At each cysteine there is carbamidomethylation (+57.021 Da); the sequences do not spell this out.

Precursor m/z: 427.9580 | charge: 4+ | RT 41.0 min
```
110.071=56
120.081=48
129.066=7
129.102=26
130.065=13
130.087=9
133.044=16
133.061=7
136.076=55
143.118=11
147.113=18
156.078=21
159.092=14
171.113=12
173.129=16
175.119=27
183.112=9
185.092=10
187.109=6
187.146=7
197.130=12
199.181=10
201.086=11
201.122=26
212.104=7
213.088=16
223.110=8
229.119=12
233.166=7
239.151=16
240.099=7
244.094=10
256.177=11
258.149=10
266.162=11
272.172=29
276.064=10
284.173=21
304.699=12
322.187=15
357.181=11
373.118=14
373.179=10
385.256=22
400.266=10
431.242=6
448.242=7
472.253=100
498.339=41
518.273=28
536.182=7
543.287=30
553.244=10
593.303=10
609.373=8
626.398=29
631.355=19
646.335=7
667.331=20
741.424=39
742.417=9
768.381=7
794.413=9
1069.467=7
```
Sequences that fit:
1. VRTDAPDCYLSFHK	confident, 99%
Modified residues: only the fixed ones
Monoisotopic mass: 1707.8039 Da
Share of listed intensity explained: 46%
Bonds covered: 10 of 13
From protein: Cholesteryl ester transfer protein (CETP, P11597)
Position in protein: 153-166
Organism: Homo sapiens
Measured neutral mass: 1707.803 Da
Identified fragments: Imm-H (110.071); b2-NH3^2+ (120.081); y1-H2O (129.102); y1-NH3 (130.087); Imm-C(cam) (133.044); Imm-Y (136.076); y1 (147.113); b2-NH3 (239.151); b2 (256.177); y2-H2O (266.162); y2 (284.173); internal-PDC (373.118); y3 (431.242); b4 (472.253); y4 (518.273); internal-PDCY (536.182); b5 (543.287); y5 (631.355); y6 (794.413); y8 (1069.467)

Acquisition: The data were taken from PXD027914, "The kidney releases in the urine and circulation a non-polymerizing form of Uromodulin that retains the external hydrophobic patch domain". This one is from Homo sapiens. Sample details: material: urine; method: Orbitrap Exploris 480, FAIMS 3 compensation voltages, 180 min gradient. Proteins were subjected to digestion with trypsin. Peptides were fragmented with HCD.